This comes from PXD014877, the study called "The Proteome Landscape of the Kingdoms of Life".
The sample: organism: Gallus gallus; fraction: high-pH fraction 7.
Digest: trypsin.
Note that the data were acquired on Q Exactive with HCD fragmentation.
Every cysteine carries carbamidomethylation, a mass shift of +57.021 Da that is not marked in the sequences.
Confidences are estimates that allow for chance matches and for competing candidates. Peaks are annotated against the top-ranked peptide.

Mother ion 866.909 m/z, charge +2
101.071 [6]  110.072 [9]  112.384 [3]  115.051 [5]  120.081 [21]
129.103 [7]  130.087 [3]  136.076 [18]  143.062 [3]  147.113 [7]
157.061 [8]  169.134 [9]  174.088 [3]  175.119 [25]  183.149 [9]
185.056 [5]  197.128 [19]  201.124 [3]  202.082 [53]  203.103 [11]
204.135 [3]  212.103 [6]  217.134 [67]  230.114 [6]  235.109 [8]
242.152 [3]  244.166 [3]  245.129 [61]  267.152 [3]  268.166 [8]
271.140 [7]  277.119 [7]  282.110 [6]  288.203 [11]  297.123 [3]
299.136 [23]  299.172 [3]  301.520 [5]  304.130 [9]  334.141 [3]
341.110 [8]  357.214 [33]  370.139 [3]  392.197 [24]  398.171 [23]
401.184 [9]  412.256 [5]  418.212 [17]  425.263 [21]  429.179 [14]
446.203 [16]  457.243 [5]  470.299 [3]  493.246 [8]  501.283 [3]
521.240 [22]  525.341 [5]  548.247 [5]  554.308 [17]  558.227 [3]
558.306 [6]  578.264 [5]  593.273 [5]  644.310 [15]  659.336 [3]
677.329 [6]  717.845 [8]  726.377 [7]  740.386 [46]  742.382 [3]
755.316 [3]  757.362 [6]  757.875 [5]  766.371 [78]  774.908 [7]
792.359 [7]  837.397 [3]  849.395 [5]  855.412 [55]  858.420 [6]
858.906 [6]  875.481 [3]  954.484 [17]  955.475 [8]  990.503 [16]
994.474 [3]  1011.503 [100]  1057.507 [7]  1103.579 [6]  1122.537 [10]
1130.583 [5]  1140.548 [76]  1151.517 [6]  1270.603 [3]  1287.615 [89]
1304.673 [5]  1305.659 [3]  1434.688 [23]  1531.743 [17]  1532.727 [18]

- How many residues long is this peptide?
  Residue count: 14.

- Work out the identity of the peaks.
  immonium H (110.072) | immonium F (120.081) | a2 (174.088) | y1 (175.119) | b2-NH3 (185.056) | b2 (202.082) | internal NP (212.103) | internal PF-CO (217.134) | internal PF (245.129) | a3 (271.140) | internal FE (277.119) | b3-NH3 (282.110) | y2 (288.203) | b3 (299.136) | internal FEG (334.141) | internal PFF (392.197) | internal VDW (401.184) | a4 (418.212) | y3 (425.263) | b4-NH3 (429.179) | b4 (446.203) | internal PFFE (521.240) | y4 (554.308) | internal PFFEG (578.264) | b5 (593.273) | y10^2 (644.310) | internal PFFEGV (677.329) | y11^2 (717.845) | y5 (740.386) | y12-H2O^2 (757.362) | y12^2 (766.371) | y6-H2O (837.397) | y6 (855.412) | y7 (954.484) | y8-NH3 (994.474) | y8 (1011.503) | y9-H2O (1122.537) | y9 (1140.548) | y10 (1287.615) | y11 (1434.688) | y12 (1531.743)

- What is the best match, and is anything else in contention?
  {"SNPFFEGVDWEHIR": "99%"}

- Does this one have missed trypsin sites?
  Count: 0.

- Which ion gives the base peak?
  m/z 1011.503 is y8: the last 8 residues (GVDWEHIR), charge 1+.

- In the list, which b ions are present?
  b2, b3, b4 and b5.

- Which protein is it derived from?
  non-specific serine/threonine protein kinase (STK38, A0A0B8RS83, Sus scrofa), residues 378 to 391; number of other genes with the same peptide: 2.